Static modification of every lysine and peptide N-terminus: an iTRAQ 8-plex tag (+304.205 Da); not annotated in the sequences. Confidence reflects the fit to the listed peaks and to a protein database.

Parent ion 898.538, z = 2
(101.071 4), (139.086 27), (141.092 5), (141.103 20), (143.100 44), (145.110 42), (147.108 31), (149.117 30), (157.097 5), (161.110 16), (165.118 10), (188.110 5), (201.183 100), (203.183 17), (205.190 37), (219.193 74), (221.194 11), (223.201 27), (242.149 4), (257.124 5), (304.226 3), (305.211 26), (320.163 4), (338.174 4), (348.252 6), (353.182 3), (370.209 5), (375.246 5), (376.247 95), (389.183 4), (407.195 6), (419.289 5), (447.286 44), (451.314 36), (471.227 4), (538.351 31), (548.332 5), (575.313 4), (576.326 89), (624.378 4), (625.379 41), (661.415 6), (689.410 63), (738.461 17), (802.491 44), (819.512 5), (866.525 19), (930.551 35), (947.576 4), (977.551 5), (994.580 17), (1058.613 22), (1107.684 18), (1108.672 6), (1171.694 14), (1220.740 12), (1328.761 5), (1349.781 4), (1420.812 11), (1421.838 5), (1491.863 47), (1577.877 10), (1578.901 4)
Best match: AAEILQQLSSK
Confidence in the match: very strong
Runners-up: none
Modifications: only the fixed ones
Monoisotopic mass: 1795.0665 Da
Intensity explained: 52%
Cleavages seen: 10 of 10
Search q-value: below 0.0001
Observed mass: 1795.061 Da
Interpreted peaks: 376.247 [b1], 576.326 [b3], 689.410 [b4], 802.491 [b5], 447.286 [b2], 625.379 [y3], 451.314 [y1], 930.551 [b6], 538.351 [y2], 305.211 [whole tag], 1058.613 [b7], 866.525 [y5], 1107.684 [y7], 994.580 [y6], 738.461 [y4], 1171.694 [b8], 1220.740 [y8], 1420.812 [y10], 661.415 [a4], 348.252 [a1], 419.289 [a2], 977.551 [y6-NH3], 370.209 [int(LQQ)], 257.124 [int(QQ)], 548.332 [a3], 242.149 [int(LQ)], 1349.781 [y9], 101.071 [immonium Q]

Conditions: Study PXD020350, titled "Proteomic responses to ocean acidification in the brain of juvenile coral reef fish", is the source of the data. The biological material was derived from Acanthochromis polyacanthus. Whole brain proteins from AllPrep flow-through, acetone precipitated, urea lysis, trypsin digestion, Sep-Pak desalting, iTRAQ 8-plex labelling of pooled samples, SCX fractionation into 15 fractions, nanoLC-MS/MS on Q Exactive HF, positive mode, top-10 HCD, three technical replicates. Protease used: trypsin. Acquisition instrument: Q Exactive HF.